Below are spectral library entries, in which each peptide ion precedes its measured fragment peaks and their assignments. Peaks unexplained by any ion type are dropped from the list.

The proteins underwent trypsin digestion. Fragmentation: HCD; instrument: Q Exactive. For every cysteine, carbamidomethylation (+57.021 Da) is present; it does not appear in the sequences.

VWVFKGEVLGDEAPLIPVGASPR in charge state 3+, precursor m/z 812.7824
* (169.134, 32) = int. PV-28
* (173.056, 19) = int. GD
* (175.119, 24) = y1
* (183.149, 104) = int. PL-28
* (197.129, 19) = int. PV
* (211.144, 236) = int. PL
* (245.077, 19) = int. DE
* (258.161, 67) = a2
* (282.181, 23) = int. APL
* (286.156, 178) = b2
* (302.098, 23) = int. GDE
* (324.228, 88) = int. PLI
* (342.196, 99) = y7^2
* (359.203, 19) = y3
* (373.135, 20) = int. GDEA
* (385.223, 57) = b3
* (398.738, 27) = y8^2
* (487.264, 89) = y5
* (503.806, 81) = y10^2
* (586.333, 39) = y6
* (615.830, 34) = b11^2
* (666.351, 40) = y7-17
* (680.352, 43) = b12^2
* (683.384, 999) = y7
* (715.870, 33) = b13^2
* (764.397, 26) = b14^2
* (796.469, 117) = y8
* (846.445, 57) = b7
* (909.555, 47) = y9
* (945.513, 99) = b8
* (1006.605, 475) = y10
* (1058.607, 51) = b9
* (1077.648, 35) = y11
* (1230.653, 41) = b11
* (1359.696, 28) = b12
* (1430.732, 128) = b13
Assignment confidence: 0.99

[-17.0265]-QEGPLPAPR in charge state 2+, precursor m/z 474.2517
* (70.066, 374) = Imm-P
* (84.045, 11) = a1
* (86.097, 403) = Imm-L/I
* (102.056, 14) = Imm-E
* (127.087, 27) = int. GP-28
* (155.082, 75) = int. GP
* (175.119, 38) = y1
* (183.150, 59) = int. PL-28
* (187.072, 15) = int. EG
* (211.144, 17) = int. PL
* (220.635, 40) = y4^2
* (241.083, 21) = b2
* (255.145, 43) = y2-17
* (268.166, 22) = int. GPL
* (272.173, 91) = y2
* (298.104, 16) = b3
* (325.705, 15) = y6^2
* (343.208, 50) = y3
* (367.161, 121) = a4
* (395.156, 128) = b4
* (423.236, 11) = y4-17
* (440.262, 999) = y4
* (480.246, 95) = a5
* (508.241, 17) = b5
* (553.348, 36) = y5
* (650.400, 19) = y6
* (707.417, 15) = y7
Assignment confidence: 0.99

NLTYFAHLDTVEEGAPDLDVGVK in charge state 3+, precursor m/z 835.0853
* (200.140, 410) = a2
* (228.134, 263) = b2
* (311.172, 86) = b3-18
* (316.115, 100) = int. EEG
* (329.183, 87) = b3
* (344.145, 213) = int. DLD
* (402.274, 156) = y4
* (421.735, 372) = y8^2
* (437.216, 182) = int. AHLD
* (441.198, 119) = int. PDLD
* (597.288, 87) = int. PDLDVG
* (630.384, 127) = y6
* (842.464, 999) = y8
* (913.496, 113) = y9
* (970.523, 368) = y10
* (1099.563, 155) = y11
* (1138.568, 113) = y21^2
* (1176.570, 133) = b10
* (1177.568, 147) = b10 iso1
* (1228.609, 129) = y12
* (1257.628, 99) = b11-18
* (1275.641, 156) = b11
* (1404.690, 108) = b12
Assignment confidence: 0.99

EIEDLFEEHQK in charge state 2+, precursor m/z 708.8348
* (101.072, 220) = Imm-Q
* (102.056, 308) = a1
* (110.072, 226) = Imm-H
* (120.081, 467) = Imm-F
* (129.103, 945) = y1-18
* (130.086, 190) = y1-17
* (147.113, 395) = y1
* (215.139, 999) = a2
* (225.124, 215) = b2-18
* (243.135, 226) = b2
* (469.192, 290) = b4-18
* (670.314, 328) = y5
* (817.384, 459) = y6
* (1045.498, 229) = y8
* (1174.549, 415) = y9
Assignment confidence: 0.99